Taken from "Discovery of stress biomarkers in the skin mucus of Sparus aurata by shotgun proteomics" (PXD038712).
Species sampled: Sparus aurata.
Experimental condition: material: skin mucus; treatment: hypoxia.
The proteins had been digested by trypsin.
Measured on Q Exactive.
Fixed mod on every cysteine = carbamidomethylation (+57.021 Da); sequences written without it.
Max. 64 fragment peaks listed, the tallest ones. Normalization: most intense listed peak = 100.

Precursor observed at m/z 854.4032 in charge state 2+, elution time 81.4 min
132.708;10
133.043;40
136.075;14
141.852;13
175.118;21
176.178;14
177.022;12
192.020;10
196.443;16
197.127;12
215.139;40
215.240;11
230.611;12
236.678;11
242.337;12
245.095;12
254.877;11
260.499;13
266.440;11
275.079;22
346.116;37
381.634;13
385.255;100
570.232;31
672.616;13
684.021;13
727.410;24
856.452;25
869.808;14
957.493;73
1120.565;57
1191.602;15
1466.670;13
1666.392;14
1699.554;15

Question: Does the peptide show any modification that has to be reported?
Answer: The answer is no.

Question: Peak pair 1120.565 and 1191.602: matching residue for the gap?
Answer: Spacing 71.037 -> alanine (A), residue mass 71.037.

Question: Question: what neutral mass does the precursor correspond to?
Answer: Using (m/z − 1.00728) × 2, the mass is 1706.792 Da.

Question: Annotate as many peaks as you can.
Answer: 175.118 y(1) +R, 385.255 y(3) +PI, 727.410 y(6) +LND, 856.452 y(7) +E, 957.493 y(8) +T, 1120.565 y(9) +Y, 1191.602 y(10) +A, 570.232 b(5)-H2O, 215.139 a(2), 275.079 internal CN, 346.116 internal CNA, 133.043 imm C(cam), 136.075 imm Y

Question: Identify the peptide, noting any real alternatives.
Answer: EICNAYTELNDPIR
Est. probability: 0.99
Next best: nothing close

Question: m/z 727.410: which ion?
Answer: That peak, m/z 727.410, is y(6): the last 6 residues (LNDPIR), charge 1+.

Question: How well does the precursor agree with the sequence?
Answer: The theoretical m/z is 854.4040, which gives an error of -0.9 ppm.